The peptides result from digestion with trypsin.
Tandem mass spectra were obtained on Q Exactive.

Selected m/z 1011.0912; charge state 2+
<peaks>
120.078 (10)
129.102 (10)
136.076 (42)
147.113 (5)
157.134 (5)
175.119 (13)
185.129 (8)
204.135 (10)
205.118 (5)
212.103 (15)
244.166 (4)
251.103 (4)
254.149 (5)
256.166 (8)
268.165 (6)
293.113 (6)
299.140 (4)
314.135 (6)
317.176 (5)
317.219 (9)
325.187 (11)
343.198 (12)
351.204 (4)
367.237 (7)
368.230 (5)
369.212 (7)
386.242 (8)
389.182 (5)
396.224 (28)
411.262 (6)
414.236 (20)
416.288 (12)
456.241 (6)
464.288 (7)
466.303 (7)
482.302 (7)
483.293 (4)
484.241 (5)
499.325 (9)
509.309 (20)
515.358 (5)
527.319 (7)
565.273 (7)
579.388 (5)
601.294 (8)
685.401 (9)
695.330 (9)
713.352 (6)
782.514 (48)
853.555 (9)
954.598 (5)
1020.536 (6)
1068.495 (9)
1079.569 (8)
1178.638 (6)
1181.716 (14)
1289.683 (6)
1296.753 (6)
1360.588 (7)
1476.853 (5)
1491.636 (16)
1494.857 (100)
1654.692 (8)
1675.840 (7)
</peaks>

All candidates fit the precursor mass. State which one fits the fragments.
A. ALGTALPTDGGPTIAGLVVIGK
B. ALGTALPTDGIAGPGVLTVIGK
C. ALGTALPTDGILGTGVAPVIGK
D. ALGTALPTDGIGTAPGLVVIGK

D
Matches among the b and y ions: 12 for A, 11 for B, 11 for C and 15 for D.

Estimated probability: 0.99
Assignments:
1494.857: y16
782.514: y8
396.224: b5-H2O
509.309: b6-H2O
414.236: b5
1181.716: y13
416.288: y4
343.198: b4
325.187: b4-H2O
129.102: y1-H2O
204.135: y2
853.555: y9
499.325: a6
317.219: y3
185.129: b2
386.242: a5
527.319: b6
367.237: internal-PGLV
466.303: internal-PGLVV
1296.753: y14
314.135: internal-PTD
268.165: internal-PGL
157.134: a2
1476.853: y16-H2O
147.113: y1
954.598: y10
579.388: internal-PGLVVI
484.241: internal-PTDGI
515.358: y5